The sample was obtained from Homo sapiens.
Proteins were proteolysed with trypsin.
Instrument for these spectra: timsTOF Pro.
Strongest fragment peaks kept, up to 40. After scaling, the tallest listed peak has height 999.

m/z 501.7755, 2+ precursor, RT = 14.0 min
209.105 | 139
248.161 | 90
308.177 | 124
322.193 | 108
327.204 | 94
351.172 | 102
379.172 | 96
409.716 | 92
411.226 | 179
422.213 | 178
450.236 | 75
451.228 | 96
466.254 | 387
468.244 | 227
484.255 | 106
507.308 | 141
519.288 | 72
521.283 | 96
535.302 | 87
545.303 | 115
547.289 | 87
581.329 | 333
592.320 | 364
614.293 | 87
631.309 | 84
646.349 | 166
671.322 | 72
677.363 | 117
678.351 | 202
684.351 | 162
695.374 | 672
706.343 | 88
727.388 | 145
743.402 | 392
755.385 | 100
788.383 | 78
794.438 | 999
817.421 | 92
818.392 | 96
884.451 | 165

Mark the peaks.
794.438 y7, 695.374 y6, 466.254 y8 2+, 592.320 b6, 581.329 y5, 468.244 y4, 678.351 y6-NH3, 411.226 y3, 422.213 b4, 727.388 a7, 507.308 a5, 209.105 b2, 308.177 b3, 677.363 y6-H2O, 755.385 b7, 327.204 int VNL, 248.161 y2, 535.302 b5, 450.236 y4-H2O

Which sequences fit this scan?
AHVNLGYTK
Certainty: 0.99

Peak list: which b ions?
b2, b3, b4, b5, b6 and b7.